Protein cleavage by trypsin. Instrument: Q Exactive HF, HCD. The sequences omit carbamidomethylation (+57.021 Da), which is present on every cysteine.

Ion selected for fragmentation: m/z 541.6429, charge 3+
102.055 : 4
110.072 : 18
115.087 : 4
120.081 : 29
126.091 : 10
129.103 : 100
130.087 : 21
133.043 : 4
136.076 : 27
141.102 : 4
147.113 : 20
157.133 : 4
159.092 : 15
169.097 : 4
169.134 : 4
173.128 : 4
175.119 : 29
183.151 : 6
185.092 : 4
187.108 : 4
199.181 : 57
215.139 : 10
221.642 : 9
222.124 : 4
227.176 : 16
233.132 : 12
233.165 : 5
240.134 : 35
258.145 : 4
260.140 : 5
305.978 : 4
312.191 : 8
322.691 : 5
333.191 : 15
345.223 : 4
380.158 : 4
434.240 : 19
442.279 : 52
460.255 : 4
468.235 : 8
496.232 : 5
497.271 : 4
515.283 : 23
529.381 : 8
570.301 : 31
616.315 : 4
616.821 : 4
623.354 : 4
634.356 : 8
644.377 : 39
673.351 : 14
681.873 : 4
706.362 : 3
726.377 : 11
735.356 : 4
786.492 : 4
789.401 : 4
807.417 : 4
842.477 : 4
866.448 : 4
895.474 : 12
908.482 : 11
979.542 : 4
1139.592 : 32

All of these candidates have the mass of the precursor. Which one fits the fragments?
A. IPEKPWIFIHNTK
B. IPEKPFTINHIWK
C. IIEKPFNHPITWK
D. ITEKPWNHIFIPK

C
Matched b and y ions by option: 1 for A, 2 for B, 12 for C and 2 for D.

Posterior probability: 0.90
What each peak is:
| m/z | ion |
|---|---|
| 147.113 | y1 |
| 333.191 | y2 |
| 434.240 | y3 |
| 644.377 | y5 |
| 322.691 | y5 2+ |
| 895.474 | y7 |
| 1139.592 | y9 |
| 570.301 | y9 2+ |
| 634.356 | y10 2+ |
| 227.176 | b2 |
| 842.477 | b7 |
| 979.542 | b8 |
| 129.103 | y1-H2O |
| 130.087 | y1-NH3 |
| 199.181 | a2 |
| 215.139 | int. IT |
| 240.134 | int. EK-H2O |
| 258.145 | int. EK |
| 312.191 | int. PIT |
| 496.232 | int. PFNH |
| 706.362 | int. PFNHPI |
| 102.055 | E immonium |
| 110.072 | H immonium |
| 120.081 | F immonium |
| 159.092 | W immonium |